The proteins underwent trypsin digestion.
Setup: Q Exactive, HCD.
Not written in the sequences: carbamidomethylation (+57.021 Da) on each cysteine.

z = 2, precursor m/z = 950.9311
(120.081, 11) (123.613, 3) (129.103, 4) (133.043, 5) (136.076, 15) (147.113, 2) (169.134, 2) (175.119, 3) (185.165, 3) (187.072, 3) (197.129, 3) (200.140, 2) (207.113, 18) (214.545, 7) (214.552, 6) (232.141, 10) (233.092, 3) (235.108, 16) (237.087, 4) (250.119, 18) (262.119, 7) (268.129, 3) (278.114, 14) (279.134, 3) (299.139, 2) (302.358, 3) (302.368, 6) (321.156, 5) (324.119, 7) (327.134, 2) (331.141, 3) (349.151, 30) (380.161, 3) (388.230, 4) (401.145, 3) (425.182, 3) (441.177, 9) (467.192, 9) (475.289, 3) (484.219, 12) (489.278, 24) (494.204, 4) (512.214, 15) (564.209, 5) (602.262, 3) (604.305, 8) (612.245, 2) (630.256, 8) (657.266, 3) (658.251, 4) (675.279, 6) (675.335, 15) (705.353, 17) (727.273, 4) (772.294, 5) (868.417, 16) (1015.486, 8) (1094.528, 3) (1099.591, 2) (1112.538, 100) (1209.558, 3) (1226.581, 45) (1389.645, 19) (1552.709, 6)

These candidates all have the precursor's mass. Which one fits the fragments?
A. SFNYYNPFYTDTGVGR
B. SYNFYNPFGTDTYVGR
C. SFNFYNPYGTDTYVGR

Option A: SFNYYNPFYTDTGVGR.

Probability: 0.99
Labelled peaks:
175.119	y1
232.141	y2
388.230	y4
489.278	y5
604.305	y6
705.353	y7
868.417	y8
1015.486	y9
1112.538	y10
1226.581	y11
1389.645	y12
1552.709	y13
235.108	b2
349.151	b3
512.214	b4
675.279	b5
1094.528	y10-H2O
1209.558	y11-NH3
331.141	b3-H2O
494.204	b4-H2O
657.266	b5-H2O
658.251	b5-NH3
772.294	b6-NH3
207.113	a2
321.156	a3
484.219	a4
250.119	internal-NY-CO
262.119	internal-FN
278.114	internal-NY
299.139	internal-YY-CO
327.134	internal-YY
425.182	internal-FNY
441.177	internal-NYY
120.081	imm F
136.076	imm Y